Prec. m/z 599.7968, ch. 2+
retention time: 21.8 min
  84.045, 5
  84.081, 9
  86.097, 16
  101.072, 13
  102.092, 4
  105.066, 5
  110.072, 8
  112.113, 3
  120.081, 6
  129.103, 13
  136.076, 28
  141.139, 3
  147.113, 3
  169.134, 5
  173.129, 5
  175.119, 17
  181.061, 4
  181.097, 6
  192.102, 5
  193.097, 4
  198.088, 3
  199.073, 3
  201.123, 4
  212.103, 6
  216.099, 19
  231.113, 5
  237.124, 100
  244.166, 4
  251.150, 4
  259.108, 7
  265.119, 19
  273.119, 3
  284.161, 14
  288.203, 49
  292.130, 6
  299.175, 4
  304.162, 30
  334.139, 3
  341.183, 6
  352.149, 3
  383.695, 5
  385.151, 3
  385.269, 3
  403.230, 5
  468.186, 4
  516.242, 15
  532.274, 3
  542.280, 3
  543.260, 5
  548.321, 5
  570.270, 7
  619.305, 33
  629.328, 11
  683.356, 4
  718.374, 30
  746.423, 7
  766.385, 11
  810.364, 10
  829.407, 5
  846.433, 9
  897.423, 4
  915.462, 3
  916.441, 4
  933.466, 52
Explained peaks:
- 175.119: y1
- 304.162: y2
- 516.242: y4
- 629.328: y5
- 766.385: y6
- 383.695: y6^2+
- 897.423: y7
- 543.260: y9^2+
- 201.123: b2
- 570.270: b5
- 683.356: b6
- 284.161: b3-H2O
- 173.129: a2
- 542.280: a5
- 84.045: immonium E-H2O
- 86.097: immonium L/I
- 110.072: immonium H
Putative peptide: ISTMHLPDER
ID confidence: 0.99
Elemental formula: C50H83N15O17S | Precursor mass error: -1.8 ppm | Intensity explained: 23% | Cleavages seen: 8 of 9 | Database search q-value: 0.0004

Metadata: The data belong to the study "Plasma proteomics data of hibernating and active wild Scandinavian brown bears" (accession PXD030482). The biological material was derived from Ursus arctos arctos. Sample conditions: material: blood plasma (EDTA); extract: 50K MWCO filter permeate. Protease for the digest: trypsin. Fragment spectra were generated by HCD and measured on Q Exactive HF.